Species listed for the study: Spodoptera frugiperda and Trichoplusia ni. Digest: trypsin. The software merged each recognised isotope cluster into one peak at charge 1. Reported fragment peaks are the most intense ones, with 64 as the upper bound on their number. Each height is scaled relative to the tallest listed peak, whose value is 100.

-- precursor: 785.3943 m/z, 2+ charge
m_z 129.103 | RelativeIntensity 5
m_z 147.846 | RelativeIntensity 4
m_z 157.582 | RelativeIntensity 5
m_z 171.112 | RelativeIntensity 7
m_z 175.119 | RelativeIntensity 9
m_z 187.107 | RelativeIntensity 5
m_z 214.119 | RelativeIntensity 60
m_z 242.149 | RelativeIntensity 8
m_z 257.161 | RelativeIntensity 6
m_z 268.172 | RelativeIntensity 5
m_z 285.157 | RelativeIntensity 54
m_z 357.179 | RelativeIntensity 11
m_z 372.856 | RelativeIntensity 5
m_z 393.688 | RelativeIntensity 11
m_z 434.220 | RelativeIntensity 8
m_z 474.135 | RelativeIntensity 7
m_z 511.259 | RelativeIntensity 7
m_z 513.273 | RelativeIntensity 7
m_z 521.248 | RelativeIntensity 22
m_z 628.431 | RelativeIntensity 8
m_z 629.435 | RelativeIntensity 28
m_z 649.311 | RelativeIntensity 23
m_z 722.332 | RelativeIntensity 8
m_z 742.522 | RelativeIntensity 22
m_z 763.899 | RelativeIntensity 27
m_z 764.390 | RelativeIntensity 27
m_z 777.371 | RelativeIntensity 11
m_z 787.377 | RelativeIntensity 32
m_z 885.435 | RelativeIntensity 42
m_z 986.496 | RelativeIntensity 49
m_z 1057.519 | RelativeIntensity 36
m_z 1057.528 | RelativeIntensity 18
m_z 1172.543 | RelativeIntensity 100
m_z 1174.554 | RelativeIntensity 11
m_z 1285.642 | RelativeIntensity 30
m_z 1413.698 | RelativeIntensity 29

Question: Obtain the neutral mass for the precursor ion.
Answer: 1568.774 Da. Working: subtract the proton mass 1.00728 from the m/z, then multiply by 2.

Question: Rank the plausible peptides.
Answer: (+43.01)-LGALDATVHQSMAGR
Conf.: highly likely, 85%
Also possible: nothing close

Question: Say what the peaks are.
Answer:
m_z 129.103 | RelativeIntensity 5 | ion a_1
m_z 147.846 | RelativeIntensity 4 | ion n/a
m_z 157.582 | RelativeIntensity 5 | ion n/a
m_z 171.112 | RelativeIntensity 7 | ion n/a
m_z 175.119 | RelativeIntensity 9 | ion y_1
m_z 187.107 | RelativeIntensity 5 | ion n/a
m_z 214.119 | RelativeIntensity 60 | ion b_2
m_z 242.149 | RelativeIntensity 8 | ion GAL internal
m_z 257.161 | RelativeIntensity 6 | ion a_3
m_z 268.172 | RelativeIntensity 5 | ion n/a
m_z 285.157 | RelativeIntensity 54 | ion b_3
m_z 357.179 | RelativeIntensity 11 | ion GALD internal
m_z 372.856 | RelativeIntensity 5 | ion n/a
m_z 393.688 | RelativeIntensity 11 | ion y_7^2
m_z 434.220 | RelativeIntensity 8 | ion y_4
m_z 474.135 | RelativeIntensity 7 | ion n/a
m_z 511.259 | RelativeIntensity 7 | ion n/a
m_z 513.273 | RelativeIntensity 7 | ion b_5
m_z 521.248 | RelativeIntensity 22 | ion y_5
m_z 628.431 | RelativeIntensity 8 | ion n/a
m_z 629.435 | RelativeIntensity 28 | ion n/a
m_z 649.311 | RelativeIntensity 23 | ion y_6
m_z 722.332 | RelativeIntensity 8 | ion n/a
m_z 742.522 | RelativeIntensity 22 | ion n/a
m_z 763.899 | RelativeIntensity 27 | ion n/a
m_z 764.390 | RelativeIntensity 27 | ion n/a
m_z 777.371 | RelativeIntensity 11 | ion n/a
m_z 787.377 | RelativeIntensity 32 | ion n/a
m_z 885.435 | RelativeIntensity 42 | ion y_8
m_z 986.496 | RelativeIntensity 49 | ion y_9
m_z 1057.519 | RelativeIntensity 36 | ion y_10
m_z 1057.528 | RelativeIntensity 18 | ion n/a
m_z 1172.543 | RelativeIntensity 100 | ion y_11
m_z 1174.554 | RelativeIntensity 11 | ion n/a
m_z 1285.642 | RelativeIntensity 30 | ion y_12
m_z 1413.698 | RelativeIntensity 29 | ion y_14

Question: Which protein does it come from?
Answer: protein disulfide-isomerase (LOC113496778, A0A7E5VUT9, Trichoplusia ni), residues 202 to 216.